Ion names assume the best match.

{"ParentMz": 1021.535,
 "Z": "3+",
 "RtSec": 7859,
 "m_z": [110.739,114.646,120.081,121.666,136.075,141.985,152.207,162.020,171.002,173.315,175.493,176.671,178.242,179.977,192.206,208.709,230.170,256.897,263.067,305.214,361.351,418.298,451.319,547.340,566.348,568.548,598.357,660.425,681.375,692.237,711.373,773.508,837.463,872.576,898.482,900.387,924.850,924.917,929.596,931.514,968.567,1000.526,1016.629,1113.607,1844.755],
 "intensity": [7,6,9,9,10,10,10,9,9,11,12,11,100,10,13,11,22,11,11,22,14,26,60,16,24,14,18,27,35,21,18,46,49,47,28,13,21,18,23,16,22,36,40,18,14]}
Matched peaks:
451.319: y1
566.348: y2
681.375: y3
837.463: y5
1000.526: y6
1113.607: y7
418.298: b1
547.340: b2
660.425: b3
773.508: b4
872.576: b5
929.596: b6
1016.629: b7
692.237: int PASC(+57.02)M(+15.99)E
136.075: Imm-Y
305.214: tag ion
Peptide: (+304.21)-LELLVGSPASC(+57.02)M(+15.99)ELELYGVDDK(+304.21)
Chance of being right: 99%
Molecular formula: C122[13C]14H222N26[15N]4O44S2
Backbone bonds with an ion: 13 of 21
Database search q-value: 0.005
Precursor neutral mass: 3061.583 Da
Residues the ladder does not order: P8-E15, G18-V19

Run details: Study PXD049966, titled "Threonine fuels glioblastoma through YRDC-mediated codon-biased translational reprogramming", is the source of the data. Sample species: Homo sapiens. Sample conditions: strain: GSC456; material: glioblastoma stem cells; health: glioblastoma; fraction: 04. Enzyme: trypsin. Mass spectrometer Orbitrap Fusion Lumos, fragmentation HCD.